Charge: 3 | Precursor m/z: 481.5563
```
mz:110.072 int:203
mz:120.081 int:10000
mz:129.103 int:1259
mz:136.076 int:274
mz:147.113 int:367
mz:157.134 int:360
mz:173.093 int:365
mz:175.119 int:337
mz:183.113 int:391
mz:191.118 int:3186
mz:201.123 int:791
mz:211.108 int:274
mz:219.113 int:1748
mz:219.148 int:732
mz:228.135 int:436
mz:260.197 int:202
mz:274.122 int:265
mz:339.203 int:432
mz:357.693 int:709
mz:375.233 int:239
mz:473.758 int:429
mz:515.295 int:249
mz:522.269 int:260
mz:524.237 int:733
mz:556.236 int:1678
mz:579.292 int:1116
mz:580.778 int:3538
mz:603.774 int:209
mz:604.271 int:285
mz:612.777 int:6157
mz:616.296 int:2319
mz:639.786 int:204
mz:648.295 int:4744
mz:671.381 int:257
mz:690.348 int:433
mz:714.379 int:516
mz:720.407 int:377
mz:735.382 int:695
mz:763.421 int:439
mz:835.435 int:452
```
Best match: FAINREEM[Oxidation]C[Carbamidomethyl]TR, highly likely
Modifications: oxidation on M8 and carbamidomethylation on C9 | Calculated monoisotopic mass: 1441.6442 Da | Cleavages seen: 4 of 10 | Measured neutral mass: 1441.647 Da | Order not fixed by the main ion series: N4-T10
Annotation: 120.081 = Imm-F | 175.119 = y1 | 191.118 = a2 | 219.113 = b2 | 228.135 = int(IN) | 524.237 = y8-CH4SO++ | 556.236 = y8++ | 580.778 = y9-CH4SO++ | 603.774 = y9-H2O++ | 604.271 = y9-H2O++ iso1 | 612.777 = y9++ | 616.296 = y10-CH4SO++ | 639.786 = y10-NH3++ | 648.295 = y10++

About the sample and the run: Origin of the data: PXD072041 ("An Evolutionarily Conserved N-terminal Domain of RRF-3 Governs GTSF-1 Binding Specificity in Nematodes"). Organisms in this study: Caenorhabditis briggsae and Pristionchus pacificus. Sample conditions: material: whole animals (gravid adults); genotype: wild type; treatment: IgG control (rabbit IgG); time: adult; extract: immunoprecipitation. The proteins were cleaved with trypsin. The instrument was Q Exactive Plus, and the fragmentation method was HCD.